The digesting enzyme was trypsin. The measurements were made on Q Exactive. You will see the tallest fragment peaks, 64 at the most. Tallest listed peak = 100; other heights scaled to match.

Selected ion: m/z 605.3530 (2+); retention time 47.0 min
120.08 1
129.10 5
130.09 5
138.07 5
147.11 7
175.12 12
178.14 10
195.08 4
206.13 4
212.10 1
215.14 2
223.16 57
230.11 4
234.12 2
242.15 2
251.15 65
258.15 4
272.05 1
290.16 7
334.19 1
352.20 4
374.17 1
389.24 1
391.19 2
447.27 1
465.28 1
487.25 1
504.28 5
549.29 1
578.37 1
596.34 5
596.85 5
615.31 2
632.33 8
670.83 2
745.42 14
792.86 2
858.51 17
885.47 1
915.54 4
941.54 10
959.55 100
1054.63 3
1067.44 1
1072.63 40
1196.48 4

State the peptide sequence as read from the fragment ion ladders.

The precursor ion at m/z 605.3530 carries charge 2+, so its neutral mass is 1208.691 Da.

Series: y; read from: C-terminus; start: water plus a proton (19.018):
y1 175.12: +156.10 = R
y3 391.19: +216.07 = tentatively D + T, or E + S, order unknown
y4 504.28: +113.09 = L/I
y5 632.33: +128.05 = Q
y6 745.42: +113.09 = L/I
y7 858.51: +113.09 = L/I
y8 959.55: +101.04 = T
y9 1072.63: +113.08 = L/I
Step from the final y ion to the whole peptide (MH+): 137.07 = H

b ions read from the N-terminal end; the starting point is a proton (1.007):
b2 251.15: +250.14 = tentatively H + L/I, order unknown
b3 352.20: +101.05 = T
b4 465.28: +113.08 = L/I
b5 578.37: +113.09 = L/I

Reading, N- to C-terminus: HLTLLQL<216.07>R (unresolved stretches are given as masses). L is written for L/I.

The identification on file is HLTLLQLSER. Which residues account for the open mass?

216.07: SE, 216.075 by calculation
Its calculated mass is 1208.688 Da, and the precursor gives 1208.691.

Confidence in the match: high, 99%
Assignments: 175.12 [y1] | 391.19 [y3] | 504.28 [y4] | 632.33 [y5] | 745.42 [y6] | 858.51 [y7] | 959.55 [y8] | 1072.63 [y9] | 251.15 [b2] | 352.20 [b3] | 465.28 [b4] | 578.37 [b5] | 374.17 [y3-17] | 487.25 [y4-17] | 615.31 [y5-17] | 941.54 [y8-18] | 1054.63 [y9-18] | 334.19 [b3-18] | 447.27 [b4-18] | 223.16 [a2] | 596.34 [parent-18(2+)] | 215.14 [int(LT)] | 242.15 [int(LQ)] | 596.85 [parent-18(2+)+i]